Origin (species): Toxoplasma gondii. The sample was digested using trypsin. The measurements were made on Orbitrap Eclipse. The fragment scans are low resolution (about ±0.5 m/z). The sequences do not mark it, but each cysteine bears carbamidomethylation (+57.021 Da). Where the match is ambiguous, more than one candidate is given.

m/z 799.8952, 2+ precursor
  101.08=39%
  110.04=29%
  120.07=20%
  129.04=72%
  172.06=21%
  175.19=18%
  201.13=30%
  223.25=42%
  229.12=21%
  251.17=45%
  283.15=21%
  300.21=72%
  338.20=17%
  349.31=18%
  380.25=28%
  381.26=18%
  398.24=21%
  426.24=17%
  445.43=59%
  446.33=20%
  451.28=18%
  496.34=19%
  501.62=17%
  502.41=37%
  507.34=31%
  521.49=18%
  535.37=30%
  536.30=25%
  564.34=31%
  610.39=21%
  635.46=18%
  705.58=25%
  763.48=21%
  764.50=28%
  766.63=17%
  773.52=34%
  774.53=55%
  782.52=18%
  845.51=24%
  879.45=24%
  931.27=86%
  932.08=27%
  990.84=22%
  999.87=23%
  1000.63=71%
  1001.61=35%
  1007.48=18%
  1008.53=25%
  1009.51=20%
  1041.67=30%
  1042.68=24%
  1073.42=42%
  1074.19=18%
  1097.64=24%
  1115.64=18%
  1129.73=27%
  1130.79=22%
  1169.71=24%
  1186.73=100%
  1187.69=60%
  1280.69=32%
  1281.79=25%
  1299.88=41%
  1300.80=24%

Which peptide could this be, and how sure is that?
1. GNQLGEGGLYNFTTK	99%

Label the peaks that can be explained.
1186.73 → y11+
300.21 → b3+
1000.63 → y9+
1187.69 → y11+ iso1
1299.88 → y12+
1001.61 → y9+ iso1
773.52 → y6+
1129.73 → y10+
705.58 → y13-H2O++
1300.80 → y12+ iso1
1130.79 → y10+ iso1
610.39 → y5+
283.15 → b3-NH3+
172.06 → b2+
120.07 → imm F
496.34 → y4+
349.31 → y3+